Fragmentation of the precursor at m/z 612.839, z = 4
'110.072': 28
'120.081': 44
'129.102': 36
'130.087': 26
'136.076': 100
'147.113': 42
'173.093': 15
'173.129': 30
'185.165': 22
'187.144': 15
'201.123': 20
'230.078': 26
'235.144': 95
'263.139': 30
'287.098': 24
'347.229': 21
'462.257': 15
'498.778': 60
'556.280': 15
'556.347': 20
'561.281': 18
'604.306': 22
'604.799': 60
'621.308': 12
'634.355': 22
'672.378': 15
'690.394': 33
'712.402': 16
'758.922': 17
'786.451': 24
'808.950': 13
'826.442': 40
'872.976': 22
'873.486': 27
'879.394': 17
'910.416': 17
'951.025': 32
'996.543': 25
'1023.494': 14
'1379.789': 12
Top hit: YVATLGVEVHPLVFHTN(deam)RGPIK (prob. 0.80)
Measured neutral mass: 2447.327 Da
Annotated peaks:
'110.072': 28 [Imm-H]
'120.081': 44 [Imm-F]
'129.102': 36 [y1-H2O]
'130.087': 26 [y1-NH3]
'136.076': 100 [Imm-Y]
'147.113': 42 [y1]
'173.093': 15 [internal-AT]
'173.129': 30 [?]
'185.165': 22 [?]
'187.144': 15 [?]
'201.123': 20 [?]
'230.078': 26 [?]
'235.144': 95 [a2]
'263.139': 30 [b2]
'287.098': 24 [?]
'347.229': 21 [?]
'462.257': 15 [y8 2+]
'498.778': 60 [?]
'556.280': 15 [?]
'556.347': 20 [?]
'561.281': 18 [?]
'604.306': 22 [?]
'604.799': 60 [?]
'621.308': 12 [?]
'634.355': 22 [y17 3+]
'672.378': 15 [?]
'690.394': 33 [y12 2+]
'712.402': 16 [?]
'758.922': 17 [y13 2+]
'786.451': 24 [y7]
'808.950': 13 [?]
'826.442': 40 [?]
'872.976': 22 [y15 2+]
'873.486': 27 [?]
'879.394': 17 [?]
'910.416': 17 [?]
'951.025': 32 [y17 2+]
'996.543': 25 [?]
'1023.494': 14 [?]
'1379.789': 12 [y12]

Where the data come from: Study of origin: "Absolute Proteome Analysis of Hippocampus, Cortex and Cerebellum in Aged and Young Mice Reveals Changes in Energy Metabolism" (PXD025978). Organism(s): Mus musculus. Experimental condition: strain: C57BL/10J; extract: SDS lysate, MED FASP LysC and trypsin digest. The enzyme used for digestion was trypsin. How were the spectra acquired? On Q Exactive HF, using HCD.